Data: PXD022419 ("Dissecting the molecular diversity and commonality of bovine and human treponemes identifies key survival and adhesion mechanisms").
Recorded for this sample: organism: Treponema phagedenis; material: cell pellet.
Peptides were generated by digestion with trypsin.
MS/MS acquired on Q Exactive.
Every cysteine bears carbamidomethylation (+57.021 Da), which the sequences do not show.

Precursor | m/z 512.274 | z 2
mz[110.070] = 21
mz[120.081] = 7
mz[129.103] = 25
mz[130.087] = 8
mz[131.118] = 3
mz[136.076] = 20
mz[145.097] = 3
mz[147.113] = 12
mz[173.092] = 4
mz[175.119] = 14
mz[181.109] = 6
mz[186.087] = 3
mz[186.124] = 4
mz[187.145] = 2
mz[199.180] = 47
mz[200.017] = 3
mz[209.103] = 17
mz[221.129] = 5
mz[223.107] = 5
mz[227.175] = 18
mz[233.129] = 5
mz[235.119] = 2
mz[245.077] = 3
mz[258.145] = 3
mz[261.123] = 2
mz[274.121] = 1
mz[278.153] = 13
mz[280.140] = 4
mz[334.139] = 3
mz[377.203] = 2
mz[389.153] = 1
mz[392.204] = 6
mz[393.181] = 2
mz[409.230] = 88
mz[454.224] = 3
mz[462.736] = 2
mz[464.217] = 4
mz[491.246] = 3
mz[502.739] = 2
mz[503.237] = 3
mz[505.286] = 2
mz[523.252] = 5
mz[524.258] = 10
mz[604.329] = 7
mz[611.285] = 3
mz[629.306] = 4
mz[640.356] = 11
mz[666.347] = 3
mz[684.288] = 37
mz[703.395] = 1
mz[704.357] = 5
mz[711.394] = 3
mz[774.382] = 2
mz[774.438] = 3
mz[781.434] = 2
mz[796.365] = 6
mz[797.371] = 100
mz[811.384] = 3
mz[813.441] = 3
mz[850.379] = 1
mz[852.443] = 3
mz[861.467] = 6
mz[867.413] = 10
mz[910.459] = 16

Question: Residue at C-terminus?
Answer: Arginine [R].

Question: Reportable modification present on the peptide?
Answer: Negative.

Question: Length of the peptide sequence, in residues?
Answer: The peptide is 8 residues long.

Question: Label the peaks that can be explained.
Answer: y6+ at 797.371, y3+ at 409.230, a2+ at 199.180, y5+ at 684.288, imm H at 110.070, b2+ at 227.175, y7+ at 910.459, y1+ at 175.119, y4+ at 524.258, y3-NH3+ at 392.204, internal PH at 235.119, internal LC at 274.121

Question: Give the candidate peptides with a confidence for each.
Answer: IILCDPHR, 99%

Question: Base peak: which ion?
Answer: m/z 797.371 is labelled y6+, which refers to the last 6 residues (LCDPHR), charge 1+.

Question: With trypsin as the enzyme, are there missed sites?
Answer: No site was missed.